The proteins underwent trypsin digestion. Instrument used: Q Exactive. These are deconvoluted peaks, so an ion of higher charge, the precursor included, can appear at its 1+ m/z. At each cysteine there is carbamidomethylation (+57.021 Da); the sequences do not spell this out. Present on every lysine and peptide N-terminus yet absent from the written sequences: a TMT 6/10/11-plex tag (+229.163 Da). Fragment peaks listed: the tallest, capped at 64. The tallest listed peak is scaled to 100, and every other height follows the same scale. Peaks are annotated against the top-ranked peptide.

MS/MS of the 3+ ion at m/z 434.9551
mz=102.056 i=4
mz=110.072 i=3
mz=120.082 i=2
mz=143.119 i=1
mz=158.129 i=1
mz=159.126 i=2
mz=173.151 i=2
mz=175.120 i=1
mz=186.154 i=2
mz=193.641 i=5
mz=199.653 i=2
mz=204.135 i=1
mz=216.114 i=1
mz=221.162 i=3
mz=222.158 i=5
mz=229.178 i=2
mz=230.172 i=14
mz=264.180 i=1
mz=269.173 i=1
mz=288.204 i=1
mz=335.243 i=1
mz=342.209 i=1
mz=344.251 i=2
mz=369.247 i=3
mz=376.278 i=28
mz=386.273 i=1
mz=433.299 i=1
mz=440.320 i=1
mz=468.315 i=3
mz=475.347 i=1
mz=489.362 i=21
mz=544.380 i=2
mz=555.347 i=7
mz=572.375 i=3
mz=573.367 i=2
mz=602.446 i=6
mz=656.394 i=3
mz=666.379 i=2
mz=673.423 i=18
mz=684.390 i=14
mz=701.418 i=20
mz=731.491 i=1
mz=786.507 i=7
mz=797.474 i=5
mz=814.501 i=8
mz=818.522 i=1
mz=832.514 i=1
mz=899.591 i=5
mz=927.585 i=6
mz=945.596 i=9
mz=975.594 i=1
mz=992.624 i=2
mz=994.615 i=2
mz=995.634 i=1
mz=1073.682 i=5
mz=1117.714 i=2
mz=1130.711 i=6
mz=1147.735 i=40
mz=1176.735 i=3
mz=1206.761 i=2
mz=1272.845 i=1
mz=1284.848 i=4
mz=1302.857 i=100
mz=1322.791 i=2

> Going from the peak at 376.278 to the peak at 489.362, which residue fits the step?
The spacing comes out at 113.084. That corresponds to leucine or isoleucine (L/I), residue mass 113.084.

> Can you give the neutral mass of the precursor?
Multiplying (m/z − 1.00728) by 3 gives a neutral mass of 1301.843 Da.

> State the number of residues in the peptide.
Residues: 7.

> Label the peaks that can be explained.
- precursor, 1302.857
- y1, 376.278
- y2, 489.362
- b4, 701.418
- a4, 673.423
- cleaved tag, 230.172
- b4-NH3, 684.390
- b5, 814.501
- a5, 786.507
- b3-NH3, 555.347
- y3, 602.446
- b6, 927.585
- a6, 899.591
- b1++, 193.641
- b5-NH3, 797.474
- imm E, 102.056
- b2-NH3, 468.315
- b3, 572.375
- a3, 544.380
- y5, 818.522
- b4-H2O++, 342.209
- b1, 386.273
- y4, 731.491

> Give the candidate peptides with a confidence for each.
RVSELLK
Match confidence: 0.99

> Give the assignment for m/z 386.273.
m/z 386.273: b1, the first residue (R), charge 1+.

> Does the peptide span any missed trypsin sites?
1: after R1.

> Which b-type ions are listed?
b1, b3, b4, b5 and b6.

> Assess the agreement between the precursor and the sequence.
With a calculated m/z of 434.9552, the error comes to -0.1 ppm.